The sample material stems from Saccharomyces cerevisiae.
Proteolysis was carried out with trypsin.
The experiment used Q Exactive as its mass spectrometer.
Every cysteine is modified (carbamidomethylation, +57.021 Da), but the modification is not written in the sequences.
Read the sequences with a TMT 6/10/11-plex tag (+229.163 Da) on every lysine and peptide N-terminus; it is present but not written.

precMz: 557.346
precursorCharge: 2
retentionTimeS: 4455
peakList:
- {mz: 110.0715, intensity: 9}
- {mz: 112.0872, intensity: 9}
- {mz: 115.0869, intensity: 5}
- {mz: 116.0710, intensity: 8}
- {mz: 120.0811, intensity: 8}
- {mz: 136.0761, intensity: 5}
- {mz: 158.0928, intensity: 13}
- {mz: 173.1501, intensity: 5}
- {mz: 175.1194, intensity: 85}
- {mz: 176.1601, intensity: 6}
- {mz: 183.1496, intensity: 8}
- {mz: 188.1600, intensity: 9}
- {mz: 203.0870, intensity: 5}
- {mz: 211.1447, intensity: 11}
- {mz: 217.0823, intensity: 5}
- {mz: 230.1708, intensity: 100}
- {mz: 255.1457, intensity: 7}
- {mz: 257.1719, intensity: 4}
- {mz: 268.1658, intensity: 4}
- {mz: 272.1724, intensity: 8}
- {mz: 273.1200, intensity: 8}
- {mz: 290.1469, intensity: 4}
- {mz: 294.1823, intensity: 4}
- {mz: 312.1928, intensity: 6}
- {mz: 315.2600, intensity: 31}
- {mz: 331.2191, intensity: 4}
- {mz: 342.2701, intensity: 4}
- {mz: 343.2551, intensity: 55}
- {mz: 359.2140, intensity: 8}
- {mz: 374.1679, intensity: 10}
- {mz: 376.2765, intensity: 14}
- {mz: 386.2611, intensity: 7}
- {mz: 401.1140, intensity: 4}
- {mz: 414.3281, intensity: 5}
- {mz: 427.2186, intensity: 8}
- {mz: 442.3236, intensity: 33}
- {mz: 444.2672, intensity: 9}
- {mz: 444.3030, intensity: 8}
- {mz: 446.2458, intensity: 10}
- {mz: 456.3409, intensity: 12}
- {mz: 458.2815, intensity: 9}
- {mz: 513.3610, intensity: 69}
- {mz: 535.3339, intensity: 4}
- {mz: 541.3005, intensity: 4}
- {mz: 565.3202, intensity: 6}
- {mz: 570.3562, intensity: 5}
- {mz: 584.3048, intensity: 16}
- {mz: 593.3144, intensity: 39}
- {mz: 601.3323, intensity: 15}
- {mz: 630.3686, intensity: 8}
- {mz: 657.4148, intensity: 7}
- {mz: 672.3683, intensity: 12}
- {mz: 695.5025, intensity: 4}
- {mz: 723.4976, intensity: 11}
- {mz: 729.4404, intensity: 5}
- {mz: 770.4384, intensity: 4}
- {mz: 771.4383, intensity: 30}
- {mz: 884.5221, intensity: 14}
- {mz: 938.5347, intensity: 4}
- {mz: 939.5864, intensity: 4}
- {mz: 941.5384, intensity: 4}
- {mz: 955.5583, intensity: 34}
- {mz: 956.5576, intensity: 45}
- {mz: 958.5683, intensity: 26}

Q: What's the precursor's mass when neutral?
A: Computed: 1112.677 Da. Method: (m/z − 1.00728) × 2.

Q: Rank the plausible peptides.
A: IVAPLTDR, probability 99%

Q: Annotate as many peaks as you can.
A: imm(R-NH3) (112.0872) | y1-NH3 (158.0928) | y1 (175.1194) | PL-CO internal (183.1496) | PL internal (211.1447) | TD internal (217.0823) | cleaved tag (230.1708) | VAP internal (268.1658) | y2-NH3 (273.1200) | y2 (290.1469) | PLT-H2O internal (294.1823) | PLT internal (312.1928) | a1 (315.2600) | b1 (343.2551) | y3-NH3 (374.1679) | a2 (414.3281) | PLTD internal (427.2186) | b2 (442.3236) | b3 (513.3610) | y5-NH3 (584.3048) | y5 (601.3323) | y6 (672.3683) | a5 (695.5025) | b5 (723.4976) | y7 (771.4383)

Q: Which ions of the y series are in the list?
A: y1, y2, y5, y6 and y7.

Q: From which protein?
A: Protein YOP1 (YOP1, Q12402), residues 143 to 150.

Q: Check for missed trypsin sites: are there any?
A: Zero missed sites.